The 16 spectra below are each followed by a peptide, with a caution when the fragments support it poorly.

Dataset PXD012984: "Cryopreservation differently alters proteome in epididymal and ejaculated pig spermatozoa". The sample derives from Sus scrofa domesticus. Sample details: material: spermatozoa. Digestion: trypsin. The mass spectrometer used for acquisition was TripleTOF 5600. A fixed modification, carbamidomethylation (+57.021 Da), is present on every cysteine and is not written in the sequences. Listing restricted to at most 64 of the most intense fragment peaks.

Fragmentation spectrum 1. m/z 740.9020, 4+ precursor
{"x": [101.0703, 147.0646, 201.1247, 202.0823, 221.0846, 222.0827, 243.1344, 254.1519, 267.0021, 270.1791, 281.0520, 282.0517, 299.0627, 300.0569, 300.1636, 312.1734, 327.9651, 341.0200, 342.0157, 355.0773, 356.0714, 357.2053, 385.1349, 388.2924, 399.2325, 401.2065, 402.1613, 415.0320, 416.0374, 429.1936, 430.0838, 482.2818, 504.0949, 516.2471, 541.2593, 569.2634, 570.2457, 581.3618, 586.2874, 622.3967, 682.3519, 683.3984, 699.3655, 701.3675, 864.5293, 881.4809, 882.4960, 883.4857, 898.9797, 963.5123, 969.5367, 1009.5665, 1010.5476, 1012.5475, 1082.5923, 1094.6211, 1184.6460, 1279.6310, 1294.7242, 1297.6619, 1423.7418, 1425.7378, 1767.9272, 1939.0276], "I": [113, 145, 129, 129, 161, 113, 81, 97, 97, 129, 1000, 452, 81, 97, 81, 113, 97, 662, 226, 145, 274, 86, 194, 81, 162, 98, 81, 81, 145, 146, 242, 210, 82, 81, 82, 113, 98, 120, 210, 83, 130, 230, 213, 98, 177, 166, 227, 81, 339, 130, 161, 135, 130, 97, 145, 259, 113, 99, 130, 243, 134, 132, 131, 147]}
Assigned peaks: 101.0703 imm Q, 202.0823 b2, 312.1734 y2, 385.1349 b4-NH3, 402.1613 b4, 482.2818 y4, 569.2634 b6-NH3, 581.3618 y5, 586.2874 b6, 682.3519 b7-NH3, 699.3655 b7, 881.4809 y8, 1009.5665 y9, 1082.5923 b11, 1279.6310 y12-NH3
ID: NSEALALVQVGLIDLQDTAQAQTVGIHR, probability 0.90

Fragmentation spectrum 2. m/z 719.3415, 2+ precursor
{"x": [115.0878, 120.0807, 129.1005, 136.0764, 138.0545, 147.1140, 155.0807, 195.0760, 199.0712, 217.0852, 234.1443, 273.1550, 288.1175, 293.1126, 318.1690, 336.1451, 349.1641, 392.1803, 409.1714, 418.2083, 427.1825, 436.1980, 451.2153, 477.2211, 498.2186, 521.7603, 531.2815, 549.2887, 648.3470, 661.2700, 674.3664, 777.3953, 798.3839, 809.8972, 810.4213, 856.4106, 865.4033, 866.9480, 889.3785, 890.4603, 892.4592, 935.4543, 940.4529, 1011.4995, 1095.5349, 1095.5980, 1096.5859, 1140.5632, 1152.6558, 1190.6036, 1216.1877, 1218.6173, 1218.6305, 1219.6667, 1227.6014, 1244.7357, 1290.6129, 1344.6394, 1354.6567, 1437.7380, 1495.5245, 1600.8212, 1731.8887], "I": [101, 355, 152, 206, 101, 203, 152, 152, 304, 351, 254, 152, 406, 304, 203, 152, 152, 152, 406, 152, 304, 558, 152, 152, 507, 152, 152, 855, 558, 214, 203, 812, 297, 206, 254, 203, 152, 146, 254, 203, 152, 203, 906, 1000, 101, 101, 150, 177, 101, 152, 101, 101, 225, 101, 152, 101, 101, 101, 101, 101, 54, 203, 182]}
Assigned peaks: 129.1005 y1-H2O, 136.0764 imm Y, 147.1140 y1, 234.1443 y2, 288.1175 int(SEA), 293.1126 int(YE), 392.1803 int(YEV), 409.1714 b4-H2O, 427.1825 b4, 436.1980 y4, 498.2186 b5, 531.2815 y5-H2O, 549.2887 y5, 648.3470 y6, 661.2700 b6, 777.3953 y7, 889.3785 b8, 940.4529 y8, 1011.4995 y9, 1140.5632 y10
ID: (pyro)-QVSEAYEVLSDSK, probability 0.99

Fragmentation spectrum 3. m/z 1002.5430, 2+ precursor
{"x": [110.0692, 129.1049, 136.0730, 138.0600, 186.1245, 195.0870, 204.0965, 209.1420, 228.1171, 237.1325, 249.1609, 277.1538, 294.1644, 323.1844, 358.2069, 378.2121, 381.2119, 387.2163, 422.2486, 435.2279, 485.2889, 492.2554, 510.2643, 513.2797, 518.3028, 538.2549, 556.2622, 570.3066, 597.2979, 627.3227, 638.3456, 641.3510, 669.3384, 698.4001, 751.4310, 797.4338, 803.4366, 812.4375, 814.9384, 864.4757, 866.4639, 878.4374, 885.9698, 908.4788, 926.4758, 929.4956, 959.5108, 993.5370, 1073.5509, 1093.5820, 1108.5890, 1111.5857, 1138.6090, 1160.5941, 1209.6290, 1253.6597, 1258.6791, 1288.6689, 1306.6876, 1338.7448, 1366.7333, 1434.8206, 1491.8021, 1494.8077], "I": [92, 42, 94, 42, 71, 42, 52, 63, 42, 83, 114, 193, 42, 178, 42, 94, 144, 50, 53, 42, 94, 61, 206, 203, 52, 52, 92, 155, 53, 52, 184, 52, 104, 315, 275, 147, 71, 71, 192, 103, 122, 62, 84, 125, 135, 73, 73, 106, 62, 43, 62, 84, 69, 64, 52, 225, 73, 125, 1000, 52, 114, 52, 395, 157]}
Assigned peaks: 110.0692 imm H, 136.0730 imm Y, 186.1245 int(GK), 195.0870 int(HG), 237.1325 int(VH), 249.1609 a2, 277.1538 b2, 323.1844 int(HGK), 358.2069 b3-H2O, 381.2119 y3, 422.2486 int(VHGK), 485.2889 a4, 510.2643 y4, 513.2797 b4, 556.2622 int(PTLED), 570.3066 b5, 627.3227 b11 2+, 638.3456 y5, 698.4001 b6, 751.4310 y6, 803.4366 b14-H2O 2+, 812.4375 b14 2+, 814.9384 y14 2+, 864.4757 y15 2+, 866.4639 y7, 885.9698 b15 2+, 929.4956 b16 2+, 993.5370 precursor-H2O 2+, 1108.5890 y9, 1138.6090 b10, 1209.6290 y10, 1253.6597 b11, 1288.6689 y11-H2O, 1306.6876 y11, 1338.7448 a12, 1366.7333 b12, 1491.8021 y13, 1494.8077 b13
ID: YIVHGKPTLEDLKEFSK, probability 0.99

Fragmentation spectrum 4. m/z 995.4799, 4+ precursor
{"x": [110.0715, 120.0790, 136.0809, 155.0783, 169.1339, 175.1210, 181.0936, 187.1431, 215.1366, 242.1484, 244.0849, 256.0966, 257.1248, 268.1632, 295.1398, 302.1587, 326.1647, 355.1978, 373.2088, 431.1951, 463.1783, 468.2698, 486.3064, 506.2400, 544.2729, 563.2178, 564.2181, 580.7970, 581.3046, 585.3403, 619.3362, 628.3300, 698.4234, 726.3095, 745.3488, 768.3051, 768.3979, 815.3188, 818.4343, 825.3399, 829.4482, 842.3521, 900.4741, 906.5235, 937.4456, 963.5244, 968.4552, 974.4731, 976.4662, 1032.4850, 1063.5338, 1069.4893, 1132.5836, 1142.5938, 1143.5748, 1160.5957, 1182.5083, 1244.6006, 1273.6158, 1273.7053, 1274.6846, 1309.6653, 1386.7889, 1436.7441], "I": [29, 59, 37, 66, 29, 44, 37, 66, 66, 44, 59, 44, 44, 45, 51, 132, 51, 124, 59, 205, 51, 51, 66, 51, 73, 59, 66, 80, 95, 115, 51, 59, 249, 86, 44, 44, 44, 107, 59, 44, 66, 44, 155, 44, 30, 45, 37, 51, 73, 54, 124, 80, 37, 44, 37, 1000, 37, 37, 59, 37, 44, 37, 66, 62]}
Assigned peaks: 120.0790 imm F, 175.1210 y1, 187.1431 a2, 215.1366 b2, 355.1978 b4-H2O, 373.2088 b4, 431.1951 int(PGFE), 580.7970 y10 2+, 585.3403 y5, 628.3300 y11-H2O 2+, 698.4234 y6, 900.4741 y8, 1063.5338 y9, 1142.5938 y10-H2O, 1143.5748 b12-H2O, 1160.5957 y10, 1386.7889 y12
ID: TLSAISSSTDPTSYDGFGPFMPGFEIIPYSDLPALER, probability 0.90

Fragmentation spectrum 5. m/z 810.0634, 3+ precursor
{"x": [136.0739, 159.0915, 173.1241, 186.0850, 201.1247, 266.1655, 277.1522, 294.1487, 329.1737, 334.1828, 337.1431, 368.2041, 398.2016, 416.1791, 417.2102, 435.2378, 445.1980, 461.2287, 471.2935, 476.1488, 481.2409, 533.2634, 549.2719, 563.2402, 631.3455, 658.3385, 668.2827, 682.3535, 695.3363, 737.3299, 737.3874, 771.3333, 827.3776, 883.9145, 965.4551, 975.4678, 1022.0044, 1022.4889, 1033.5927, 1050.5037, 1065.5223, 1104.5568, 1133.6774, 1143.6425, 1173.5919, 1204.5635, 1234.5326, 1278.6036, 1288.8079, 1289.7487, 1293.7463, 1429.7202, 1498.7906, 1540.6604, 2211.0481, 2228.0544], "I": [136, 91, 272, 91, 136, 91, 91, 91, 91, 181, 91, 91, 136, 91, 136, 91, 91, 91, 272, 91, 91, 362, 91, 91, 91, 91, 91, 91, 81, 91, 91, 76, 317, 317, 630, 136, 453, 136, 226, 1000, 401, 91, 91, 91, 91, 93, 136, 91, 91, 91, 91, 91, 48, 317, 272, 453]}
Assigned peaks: 136.0739 imm Y, 201.1247 b2, 277.1522 int(LY), 533.2634 y9 2+, 827.3776 y14 2+, 883.9145 y15 2+, 965.4551 y16 2+, 1022.0044 y17 2+, 1050.5037 y18 2+, 1065.5223 y9, 1540.6604 y13, 2211.0481 y19-NH3, 2228.0544 y19
ID: SLQGLYLLCEADGSLCYGRPR, probability 0.90

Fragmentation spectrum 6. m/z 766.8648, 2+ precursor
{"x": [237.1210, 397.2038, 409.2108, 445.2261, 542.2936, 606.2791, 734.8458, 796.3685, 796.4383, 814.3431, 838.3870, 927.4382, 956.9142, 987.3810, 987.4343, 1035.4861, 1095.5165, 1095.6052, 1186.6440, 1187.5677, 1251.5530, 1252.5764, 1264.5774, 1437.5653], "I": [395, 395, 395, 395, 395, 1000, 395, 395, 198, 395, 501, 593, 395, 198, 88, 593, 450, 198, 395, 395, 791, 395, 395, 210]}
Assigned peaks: 397.2038 b4, 542.2936 y5-CH4SO, 814.3431 b8, 927.4382 b9, 1035.4861 y9, 1251.5530 y11
ID: APLDTDNSLPSM(ox)QK, probability 0.90

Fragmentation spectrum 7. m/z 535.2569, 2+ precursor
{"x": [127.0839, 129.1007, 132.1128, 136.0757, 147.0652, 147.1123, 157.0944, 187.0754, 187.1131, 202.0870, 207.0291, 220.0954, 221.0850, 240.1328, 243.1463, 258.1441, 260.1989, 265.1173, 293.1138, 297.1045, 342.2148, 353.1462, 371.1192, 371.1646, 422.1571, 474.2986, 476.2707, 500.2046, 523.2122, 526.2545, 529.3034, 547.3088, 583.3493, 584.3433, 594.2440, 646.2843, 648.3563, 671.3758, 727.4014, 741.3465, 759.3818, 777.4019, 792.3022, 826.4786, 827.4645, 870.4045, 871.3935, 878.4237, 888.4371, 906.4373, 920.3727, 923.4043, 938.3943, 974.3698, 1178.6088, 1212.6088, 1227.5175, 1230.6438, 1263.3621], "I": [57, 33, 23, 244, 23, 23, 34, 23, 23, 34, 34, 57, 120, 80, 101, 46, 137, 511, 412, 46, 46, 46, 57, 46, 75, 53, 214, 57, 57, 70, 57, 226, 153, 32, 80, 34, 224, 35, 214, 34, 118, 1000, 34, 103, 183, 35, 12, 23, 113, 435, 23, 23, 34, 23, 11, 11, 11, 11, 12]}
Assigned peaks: 136.0757 imm Y, 240.1328 int(EK-H2O), 258.1441 int(EK), 260.1989 y2, 265.1173 a2, 293.1138 b2, 422.1571 b3, 476.2707 y4, 523.2122 b4, 526.2545 precursor-H2O 2+, 529.3034 y5-H2O, 547.3088 y5, 594.2440 b5, 648.3563 y6, 759.3818 y7-H2O, 777.4019 y7, 792.3022 b7-H2O, 888.4371 y8-H2O, 906.4373 y8, 938.3943 b8
ID: YEETASEKL, probability 0.99

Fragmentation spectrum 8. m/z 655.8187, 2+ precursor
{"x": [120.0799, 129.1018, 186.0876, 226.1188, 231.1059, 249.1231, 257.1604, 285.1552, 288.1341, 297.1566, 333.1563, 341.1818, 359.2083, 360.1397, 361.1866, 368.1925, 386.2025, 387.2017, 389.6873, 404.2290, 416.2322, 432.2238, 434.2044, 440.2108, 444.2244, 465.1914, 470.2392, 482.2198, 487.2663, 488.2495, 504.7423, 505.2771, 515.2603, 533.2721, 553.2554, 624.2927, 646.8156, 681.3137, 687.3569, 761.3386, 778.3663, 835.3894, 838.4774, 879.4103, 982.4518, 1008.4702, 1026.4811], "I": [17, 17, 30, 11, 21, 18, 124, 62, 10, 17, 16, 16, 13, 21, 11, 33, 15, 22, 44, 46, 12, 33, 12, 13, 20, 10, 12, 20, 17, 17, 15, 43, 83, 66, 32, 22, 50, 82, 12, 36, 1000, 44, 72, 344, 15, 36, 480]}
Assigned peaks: 120.0799 imm F, 186.0876 b3, 226.1188 int(PGA), 249.1231 int(FT), 257.1604 a4, 285.1552 b4, 297.1566 int(PGAA), 361.1866 int(GGVF), 389.6873 y7 2+, 404.2290 a5, 432.2238 b5, 440.2108 y8 2+, 444.2244 int(PGAAF), 465.1914 y3-NH3, 482.2198 y3, 504.7423 y9-H2O 2+, 505.2771 a6, 515.2603 b6-H2O, 533.2721 b6, 553.2554 y4, 624.2927 y5, 646.8156 precursor-H2O 2+, 681.3137 y6, 761.3386 y7-NH3, 778.3663 y7, 879.4103 y8, 1008.4702 y9-H2O, 1026.4811 y9
ID: AGGVFTPGAAFCR, probability 0.99

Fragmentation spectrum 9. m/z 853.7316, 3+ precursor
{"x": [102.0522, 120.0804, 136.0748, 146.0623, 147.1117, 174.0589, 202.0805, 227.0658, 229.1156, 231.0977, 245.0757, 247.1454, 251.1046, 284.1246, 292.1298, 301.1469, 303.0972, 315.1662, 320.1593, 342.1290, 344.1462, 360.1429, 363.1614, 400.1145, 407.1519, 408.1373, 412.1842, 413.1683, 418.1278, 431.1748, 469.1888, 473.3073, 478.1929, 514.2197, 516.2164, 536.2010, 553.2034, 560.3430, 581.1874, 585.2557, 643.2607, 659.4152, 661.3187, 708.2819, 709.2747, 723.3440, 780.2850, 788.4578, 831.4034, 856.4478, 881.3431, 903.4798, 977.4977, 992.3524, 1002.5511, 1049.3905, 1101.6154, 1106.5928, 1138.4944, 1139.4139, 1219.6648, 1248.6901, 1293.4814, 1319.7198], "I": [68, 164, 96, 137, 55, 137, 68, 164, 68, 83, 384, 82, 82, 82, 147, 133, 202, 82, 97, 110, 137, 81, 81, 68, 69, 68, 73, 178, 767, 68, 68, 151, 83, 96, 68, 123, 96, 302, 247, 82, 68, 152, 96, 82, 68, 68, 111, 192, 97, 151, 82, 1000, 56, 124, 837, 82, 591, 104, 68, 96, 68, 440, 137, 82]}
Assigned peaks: 120.0804 imm F, 136.0748 imm Y, 146.0623 a1, 147.1117 y1, 174.0589 b1, 202.0805 int(SN), 227.0658 int(ED-H2O), 231.0977 int(TE), 245.0757 int(ED), 247.1454 int(FV), 292.1298 int(YQ), 303.0972 b2, 315.1662 int(SNI), 320.1593 int(TAF), 342.1290 int(TEE-H2O), 344.1462 int(VDE), 360.1429 int(TEE), 400.1145 b3-H2O, 408.1373 int(EDY), 418.1278 b3, 431.1748 int(ATEE), 473.3073 y4, 478.1929 int(DYQA), 536.2010 int(EDYQ), 560.3430 y5, 581.1874 b4, 659.4152 y6, 780.2850 b6, 788.4578 y7, 831.4034 y15-NH3 2+, 881.3431 b7, 903.4798 y8, 992.3524 b8-H2O, 1002.5511 y9, 1101.6154 y10, 1139.4139 b9, 1248.6901 y11, 1293.4814 b11-H2O, 1319.7198 y12
ID: (ac)-MEDYQATEETAFVVDEVSNIVK, probability 0.99

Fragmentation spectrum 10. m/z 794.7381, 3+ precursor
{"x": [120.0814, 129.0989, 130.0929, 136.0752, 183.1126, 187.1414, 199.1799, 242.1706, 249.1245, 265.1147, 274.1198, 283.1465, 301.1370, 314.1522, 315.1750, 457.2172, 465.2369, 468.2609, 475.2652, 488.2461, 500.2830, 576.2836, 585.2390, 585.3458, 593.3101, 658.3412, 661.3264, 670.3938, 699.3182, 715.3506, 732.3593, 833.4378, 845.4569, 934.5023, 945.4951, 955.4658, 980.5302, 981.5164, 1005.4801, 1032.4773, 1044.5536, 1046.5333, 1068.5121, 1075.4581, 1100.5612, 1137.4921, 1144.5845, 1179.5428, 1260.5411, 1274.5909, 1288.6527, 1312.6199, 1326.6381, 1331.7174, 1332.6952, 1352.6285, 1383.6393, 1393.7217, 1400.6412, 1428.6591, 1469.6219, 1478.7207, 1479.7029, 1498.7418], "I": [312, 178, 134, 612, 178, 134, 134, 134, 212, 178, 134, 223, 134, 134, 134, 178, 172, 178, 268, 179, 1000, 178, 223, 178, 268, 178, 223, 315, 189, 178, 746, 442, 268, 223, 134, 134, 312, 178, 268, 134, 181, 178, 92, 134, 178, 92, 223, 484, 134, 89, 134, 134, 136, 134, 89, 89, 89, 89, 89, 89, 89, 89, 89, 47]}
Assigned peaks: 136.0752 imm Y, 183.1126 b2-H2O, 465.2369 b4, 475.2652 y4, 661.3264 y6, 715.3506 y7-NH3, 732.3593 y7, 845.4569 y8, 1005.4801 y9, 1179.5428 y11, 1274.5909 y12-H2O, 1478.7207 y14
ID: TVYTLQPTSVLSSCLAADAQTR, probability 0.90

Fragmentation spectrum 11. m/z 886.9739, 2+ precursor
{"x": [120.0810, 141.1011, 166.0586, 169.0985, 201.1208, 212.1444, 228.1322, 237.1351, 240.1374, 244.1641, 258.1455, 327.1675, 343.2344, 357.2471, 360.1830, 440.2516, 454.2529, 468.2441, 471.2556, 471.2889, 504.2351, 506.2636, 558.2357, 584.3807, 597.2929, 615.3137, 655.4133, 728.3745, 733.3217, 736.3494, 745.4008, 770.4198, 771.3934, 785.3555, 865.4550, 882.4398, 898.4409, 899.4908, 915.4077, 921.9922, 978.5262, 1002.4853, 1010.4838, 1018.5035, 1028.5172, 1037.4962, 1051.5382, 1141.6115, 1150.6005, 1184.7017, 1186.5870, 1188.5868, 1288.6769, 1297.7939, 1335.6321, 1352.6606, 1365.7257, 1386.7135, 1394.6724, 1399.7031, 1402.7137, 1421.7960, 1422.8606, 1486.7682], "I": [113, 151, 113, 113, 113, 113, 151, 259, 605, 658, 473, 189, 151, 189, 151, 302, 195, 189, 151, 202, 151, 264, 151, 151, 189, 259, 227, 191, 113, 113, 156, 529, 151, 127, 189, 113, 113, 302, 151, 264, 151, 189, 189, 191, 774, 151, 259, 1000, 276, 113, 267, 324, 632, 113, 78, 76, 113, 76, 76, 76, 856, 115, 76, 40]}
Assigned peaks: 120.0810 imm F, 228.1322 int(LN), 240.1374 b3-H2O, 244.1641 y2, 258.1455 b3, 357.2471 y3, 468.2441 b5-NH3, 471.2889 y4, 584.3807 y5, 615.3137 b6-NH3, 655.4133 y6, 882.4398 y8-NH3, 899.4908 y8, 1028.5172 y9, 1141.6115 y10, 1288.6769 y11, 1402.7137 y12
ID: GSLLNFLEEDAINLPK, probability 0.99

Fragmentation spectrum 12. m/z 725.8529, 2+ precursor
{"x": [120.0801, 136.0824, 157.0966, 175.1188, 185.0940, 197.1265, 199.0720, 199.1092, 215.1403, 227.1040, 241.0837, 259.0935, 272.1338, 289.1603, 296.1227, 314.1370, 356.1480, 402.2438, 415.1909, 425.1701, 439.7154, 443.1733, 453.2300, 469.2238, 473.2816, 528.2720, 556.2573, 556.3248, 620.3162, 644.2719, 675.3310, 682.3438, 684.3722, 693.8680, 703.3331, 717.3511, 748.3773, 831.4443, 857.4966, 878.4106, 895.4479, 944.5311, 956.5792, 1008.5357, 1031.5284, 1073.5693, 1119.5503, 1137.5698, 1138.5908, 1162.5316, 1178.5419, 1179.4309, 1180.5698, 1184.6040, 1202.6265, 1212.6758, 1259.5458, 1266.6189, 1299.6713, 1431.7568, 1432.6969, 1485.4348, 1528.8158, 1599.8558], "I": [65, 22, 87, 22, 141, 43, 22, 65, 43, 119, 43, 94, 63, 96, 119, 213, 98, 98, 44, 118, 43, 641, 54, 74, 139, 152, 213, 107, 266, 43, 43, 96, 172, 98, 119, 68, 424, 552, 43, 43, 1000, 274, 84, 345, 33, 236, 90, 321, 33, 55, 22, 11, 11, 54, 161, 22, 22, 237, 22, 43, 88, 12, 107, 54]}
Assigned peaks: 120.0801 imm F, 157.0966 a2, 175.1188 y1, 185.0940 b2, 199.1092 int(PE-CO), 227.1040 int(PE), 241.0837 int(EE-H2O), 259.0935 int(EE), 272.1338 y2-NH3, 289.1603 y2, 296.1227 b3-H2O, 314.1370 b3, 356.1480 int(PEE), 402.2438 y3, 425.1701 b4-H2O, 439.7154 y7-NH3 2+, 443.1733 b4, 473.2816 y4, 556.2573 b5, 620.3162 y5, 675.3310 a6, 682.3438 y11 2+, 703.3331 b6, 717.3511 precursor-NH3 2+, 748.3773 y6, 831.4443 y7-CH4SO, 878.4106 y7-NH3, 895.4479 y7, 944.5311 y8-CH4SO, 1008.5357 y8, 1073.5693 y9-CH4SO, 1119.5503 y9-H2O, 1137.5698 y9, 1162.5316 b10, 1259.5458 b11-NH3, 1266.6189 y10, 1299.6713 y11-CH4SO
ID: SPEEIFQM(ox)ALNR, probability 0.99

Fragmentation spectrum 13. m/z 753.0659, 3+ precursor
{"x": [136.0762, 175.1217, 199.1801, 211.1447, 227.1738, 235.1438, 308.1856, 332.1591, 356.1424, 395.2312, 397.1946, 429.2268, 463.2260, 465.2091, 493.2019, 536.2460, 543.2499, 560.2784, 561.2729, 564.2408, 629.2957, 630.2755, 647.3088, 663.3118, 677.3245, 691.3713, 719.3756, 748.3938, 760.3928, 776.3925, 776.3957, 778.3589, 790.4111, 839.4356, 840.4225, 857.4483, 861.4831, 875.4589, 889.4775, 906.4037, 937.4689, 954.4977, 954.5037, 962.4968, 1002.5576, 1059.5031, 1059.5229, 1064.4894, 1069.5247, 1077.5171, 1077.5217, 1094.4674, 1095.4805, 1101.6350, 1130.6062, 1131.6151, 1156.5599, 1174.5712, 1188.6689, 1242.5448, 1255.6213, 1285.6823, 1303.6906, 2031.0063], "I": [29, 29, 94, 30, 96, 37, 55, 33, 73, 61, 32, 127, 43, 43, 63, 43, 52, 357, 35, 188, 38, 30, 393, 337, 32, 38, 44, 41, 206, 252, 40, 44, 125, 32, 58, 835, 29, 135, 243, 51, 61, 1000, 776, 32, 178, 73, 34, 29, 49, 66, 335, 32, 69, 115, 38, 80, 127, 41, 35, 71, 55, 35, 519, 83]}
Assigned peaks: 175.1217 y1, 199.1801 a2, 211.1447 int(LP), 227.1738 b2, 356.1424 int(PEE), 395.2312 int(PPLS), 429.2268 y8 2+, 463.2260 y4, 493.2019 int(PEEH), 543.2499 y5-NH3, 560.2784 y5, 564.2408 int(PEEHA), 629.2957 y6-H2O, 630.2755 y6-NH3, 647.3088 y6, 663.3118 int(PEEHAV), 719.3756 b6, 760.3928 y7, 790.4111 b7, 839.4356 y8-H2O, 840.4225 y8-NH3, 857.4483 y8, 861.4831 a8, 889.4775 b8, 937.4689 y9-NH3, 954.4977 y9, 1002.5576 b9, 1069.5247 y10, 1101.6350 b10, 1156.5599 y11, 1188.6689 b11, 1255.6213 y12, 1285.6823 b12-H2O, 1303.6906 b12, 2031.0063 y19
ID: ILPEEHAVLVSDPPLSPSSNR, probability 0.99

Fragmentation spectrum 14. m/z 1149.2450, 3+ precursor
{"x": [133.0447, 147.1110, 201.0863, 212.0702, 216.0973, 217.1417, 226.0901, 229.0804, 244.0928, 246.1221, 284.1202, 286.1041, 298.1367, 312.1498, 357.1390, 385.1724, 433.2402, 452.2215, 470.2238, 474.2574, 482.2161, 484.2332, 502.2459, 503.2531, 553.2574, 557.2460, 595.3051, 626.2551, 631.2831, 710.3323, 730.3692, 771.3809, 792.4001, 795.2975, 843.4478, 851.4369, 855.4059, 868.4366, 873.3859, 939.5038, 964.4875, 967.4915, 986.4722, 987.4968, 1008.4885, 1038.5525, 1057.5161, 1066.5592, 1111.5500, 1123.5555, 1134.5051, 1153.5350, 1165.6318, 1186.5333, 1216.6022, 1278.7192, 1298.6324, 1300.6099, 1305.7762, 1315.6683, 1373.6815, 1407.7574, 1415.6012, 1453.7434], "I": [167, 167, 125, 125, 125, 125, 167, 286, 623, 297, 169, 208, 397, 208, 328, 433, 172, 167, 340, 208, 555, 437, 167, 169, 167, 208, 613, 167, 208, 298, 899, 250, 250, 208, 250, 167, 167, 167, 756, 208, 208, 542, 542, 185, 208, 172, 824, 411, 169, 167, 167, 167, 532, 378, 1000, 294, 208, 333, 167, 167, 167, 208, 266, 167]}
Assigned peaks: 147.1110 y1, 298.1367 int(PAE), 433.2402 y4, 730.3692 y7, 771.3809 b7, 843.4478 y8, 868.4366 b8, 967.4915 b9, 1057.5161 b19-NH3 2+, 1066.5592 b10, 1165.6318 b11, 1216.6022 y11, 1278.7192 b12, 1315.6683 y12, 1407.7574 b13
ID: SAIRDNNPVVVLENELM(ox)YGVPFELPAEAQSK, probability 0.90

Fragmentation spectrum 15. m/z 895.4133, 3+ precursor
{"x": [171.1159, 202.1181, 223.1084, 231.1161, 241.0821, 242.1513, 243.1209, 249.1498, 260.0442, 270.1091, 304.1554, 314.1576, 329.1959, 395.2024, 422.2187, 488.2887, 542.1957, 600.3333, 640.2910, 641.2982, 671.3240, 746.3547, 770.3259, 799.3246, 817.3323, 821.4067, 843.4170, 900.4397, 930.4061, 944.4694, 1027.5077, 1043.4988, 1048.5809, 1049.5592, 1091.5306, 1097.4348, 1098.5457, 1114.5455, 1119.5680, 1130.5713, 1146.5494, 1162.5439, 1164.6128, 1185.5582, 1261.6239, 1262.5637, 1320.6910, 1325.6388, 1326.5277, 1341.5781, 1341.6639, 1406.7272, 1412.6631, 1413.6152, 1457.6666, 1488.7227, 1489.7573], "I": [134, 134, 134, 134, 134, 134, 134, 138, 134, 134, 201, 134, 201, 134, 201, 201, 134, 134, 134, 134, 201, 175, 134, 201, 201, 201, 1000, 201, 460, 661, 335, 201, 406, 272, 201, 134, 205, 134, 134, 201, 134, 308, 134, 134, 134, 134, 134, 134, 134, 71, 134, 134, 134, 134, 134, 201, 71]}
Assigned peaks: 242.1513 b2, 422.2187 y7 2+, 488.2887 y4, 746.3547 y6, 799.3246 b7-H2O, 817.3323 b7, 843.4170 y7, 930.4061 b8, 944.4694 y8, 1027.5077 y9-CH4SO, 1043.4988 b9, 1091.5306 y9, 1098.5457 y10-CH4SO, 1114.5455 b10, 1162.5439 y10, 1261.6239 y11-CH4SO, 1325.6388 y11, 1412.6631 y12
ID: LQDSEEDLLAGTSYAM(ox)TPEELAER, probability 0.90

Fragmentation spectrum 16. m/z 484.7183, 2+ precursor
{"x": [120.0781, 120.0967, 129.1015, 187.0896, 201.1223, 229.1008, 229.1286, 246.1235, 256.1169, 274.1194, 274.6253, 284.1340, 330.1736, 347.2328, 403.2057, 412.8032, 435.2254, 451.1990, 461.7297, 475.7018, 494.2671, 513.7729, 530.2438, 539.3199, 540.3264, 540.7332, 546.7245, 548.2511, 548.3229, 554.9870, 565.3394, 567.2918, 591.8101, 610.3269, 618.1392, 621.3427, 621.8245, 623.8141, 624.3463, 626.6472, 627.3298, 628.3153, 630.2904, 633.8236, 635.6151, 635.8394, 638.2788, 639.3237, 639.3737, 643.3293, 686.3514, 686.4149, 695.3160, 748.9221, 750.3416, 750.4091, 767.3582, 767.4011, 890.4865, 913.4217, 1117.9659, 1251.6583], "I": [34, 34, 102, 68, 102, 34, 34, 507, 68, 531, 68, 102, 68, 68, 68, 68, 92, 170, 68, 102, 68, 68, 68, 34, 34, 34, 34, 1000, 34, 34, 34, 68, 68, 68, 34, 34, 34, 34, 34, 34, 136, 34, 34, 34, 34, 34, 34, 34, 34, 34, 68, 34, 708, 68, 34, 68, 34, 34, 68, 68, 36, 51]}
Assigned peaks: 129.1015 y1-H2O, 246.1235 a2, 274.1194 b2, 274.6253 y5 2+, 451.1990 y4, 530.2438 y5-H2O, 548.2511 y5, 695.3160 y6
ID: SWFPSCGK, probability 0.80